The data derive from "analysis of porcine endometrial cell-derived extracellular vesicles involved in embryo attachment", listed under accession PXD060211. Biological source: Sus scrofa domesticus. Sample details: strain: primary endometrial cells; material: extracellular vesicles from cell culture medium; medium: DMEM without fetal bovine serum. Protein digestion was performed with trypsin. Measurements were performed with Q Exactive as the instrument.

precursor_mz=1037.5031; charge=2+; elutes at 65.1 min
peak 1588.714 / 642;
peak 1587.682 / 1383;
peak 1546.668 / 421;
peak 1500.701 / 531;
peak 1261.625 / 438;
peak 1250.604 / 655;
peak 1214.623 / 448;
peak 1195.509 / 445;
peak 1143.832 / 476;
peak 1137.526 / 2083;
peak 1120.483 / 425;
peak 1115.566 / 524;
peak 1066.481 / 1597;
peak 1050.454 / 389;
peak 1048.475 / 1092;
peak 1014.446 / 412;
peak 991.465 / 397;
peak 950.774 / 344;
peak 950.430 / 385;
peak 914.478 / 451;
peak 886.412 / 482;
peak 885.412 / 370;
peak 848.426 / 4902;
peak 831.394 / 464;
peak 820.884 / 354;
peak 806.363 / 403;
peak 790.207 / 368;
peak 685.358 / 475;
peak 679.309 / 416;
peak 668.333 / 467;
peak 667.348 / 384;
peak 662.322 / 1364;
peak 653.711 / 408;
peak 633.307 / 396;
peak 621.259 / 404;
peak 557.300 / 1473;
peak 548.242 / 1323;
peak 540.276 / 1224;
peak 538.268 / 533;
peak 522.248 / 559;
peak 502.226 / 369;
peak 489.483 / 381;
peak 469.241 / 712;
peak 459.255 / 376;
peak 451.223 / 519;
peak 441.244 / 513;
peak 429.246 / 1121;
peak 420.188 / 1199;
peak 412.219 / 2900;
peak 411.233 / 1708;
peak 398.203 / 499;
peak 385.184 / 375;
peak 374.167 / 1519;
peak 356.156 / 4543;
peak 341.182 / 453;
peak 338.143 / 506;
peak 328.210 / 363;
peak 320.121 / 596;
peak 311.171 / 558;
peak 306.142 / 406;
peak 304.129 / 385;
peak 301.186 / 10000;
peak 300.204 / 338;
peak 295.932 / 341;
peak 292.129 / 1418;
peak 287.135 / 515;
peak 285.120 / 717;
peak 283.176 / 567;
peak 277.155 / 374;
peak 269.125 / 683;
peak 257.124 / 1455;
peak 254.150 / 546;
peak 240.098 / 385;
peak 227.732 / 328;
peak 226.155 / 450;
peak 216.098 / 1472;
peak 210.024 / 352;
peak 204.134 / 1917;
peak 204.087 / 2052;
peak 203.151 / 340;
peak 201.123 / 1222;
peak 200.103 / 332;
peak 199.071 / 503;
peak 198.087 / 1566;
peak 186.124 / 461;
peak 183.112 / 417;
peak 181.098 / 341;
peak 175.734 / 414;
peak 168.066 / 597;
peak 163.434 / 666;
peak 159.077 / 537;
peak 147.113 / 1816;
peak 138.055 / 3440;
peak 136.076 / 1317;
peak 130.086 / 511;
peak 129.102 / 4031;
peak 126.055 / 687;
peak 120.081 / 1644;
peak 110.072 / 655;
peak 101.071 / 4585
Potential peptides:
- ASQSISSYLAW[Dioxidation]YQQQPGK	good
Molecular formula: C92H136N24O31
Calculated mass: 2072.9803 Da
Error: +5.5 ppm
Bond coverage: 14 of 17
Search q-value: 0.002
Order not fixed by the main ion series: A1-S2, I5-S6, S7-Y8
Labelled peaks: imm Q = 101.071, y1-H2O+ = 129.102, y1-NH3+ = 130.086, imm Y = 136.076, y1+ = 147.113, b2+ = 159.077, int SI-H2O = 183.112, y2-H2O+ = 186.124, int SQ-H2O = 198.087, int SI = 201.123, y2+ = 204.134, int SQ = 216.098, int QQ = 257.124, b3-H2O+ = 269.125, int YL = 277.155, y3-H2O+ = 283.176, b3+ = 287.135, int YQ = 292.129, y3+ = 301.186, b4-H2O+ = 356.156, b4+ = 374.167, int QQQ = 385.184, y4-H2O+ = 411.233, y4-NH3+ = 412.219, int YQQ = 420.188, y4+ = 429.246, b5-H2O+ = 469.241, y5-NH3+ = 540.276, int YQQQ = 548.242, y5+ = 557.300, y6-NH3+ = 668.333, y6+ = 685.358, b8-H2O+ = 806.363, y7-NH3+ = 831.394, y7+ = 848.426, y15-H2O++ = 885.412, b10-NH3+ = 991.465, y8+ = 1066.481, y9+ = 1137.526, y10+ = 1250.604, y12+ = 1500.701